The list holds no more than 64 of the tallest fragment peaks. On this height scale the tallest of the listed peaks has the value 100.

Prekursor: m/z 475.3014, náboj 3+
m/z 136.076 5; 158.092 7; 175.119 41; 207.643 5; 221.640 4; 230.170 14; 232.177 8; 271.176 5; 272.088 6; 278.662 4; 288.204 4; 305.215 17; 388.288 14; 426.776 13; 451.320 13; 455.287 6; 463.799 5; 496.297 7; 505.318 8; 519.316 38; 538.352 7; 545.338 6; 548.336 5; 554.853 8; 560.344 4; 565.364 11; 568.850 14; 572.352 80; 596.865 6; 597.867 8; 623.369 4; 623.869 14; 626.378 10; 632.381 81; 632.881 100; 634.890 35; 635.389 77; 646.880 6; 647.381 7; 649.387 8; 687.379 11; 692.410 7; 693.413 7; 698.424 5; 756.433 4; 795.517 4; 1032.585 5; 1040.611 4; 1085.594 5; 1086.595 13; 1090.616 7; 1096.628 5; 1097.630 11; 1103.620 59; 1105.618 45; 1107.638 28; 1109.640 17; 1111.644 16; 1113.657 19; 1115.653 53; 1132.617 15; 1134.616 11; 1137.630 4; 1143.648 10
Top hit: (+304.21)-K(+304.21)DGQVLR - 0.99
Elemental formula: C50[13C]14H112N14[15N]4O17 | Theoretical neutral mass: 1422.8804 Da | Explained intensity: 22% | Source protein: Titin (Ttn, A2ASS6) | Residues: 27219-27225 | Organism: Mus musculus
Fragment ions:
y(1)+: 175.12
y(2)+: 288.20
y(5)+: 572.35
y(6)+: 687.38
b(2)++: 426.78
b(3)++: 455.29
b(4)++: 519.32
b(5)++: 568.85
y(1)-NH3+: 158.09
y(2)-NH3+: 271.18
intact tag: 305.22

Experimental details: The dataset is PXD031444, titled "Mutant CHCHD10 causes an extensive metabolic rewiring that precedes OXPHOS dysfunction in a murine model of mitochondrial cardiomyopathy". The biological material was derived from Mus musculus. Sample details: material: heart. The peptides come from proteins digested with trypsin. Instrument used: Orbitrap Fusion Lumos. Fragmentation used: HCD.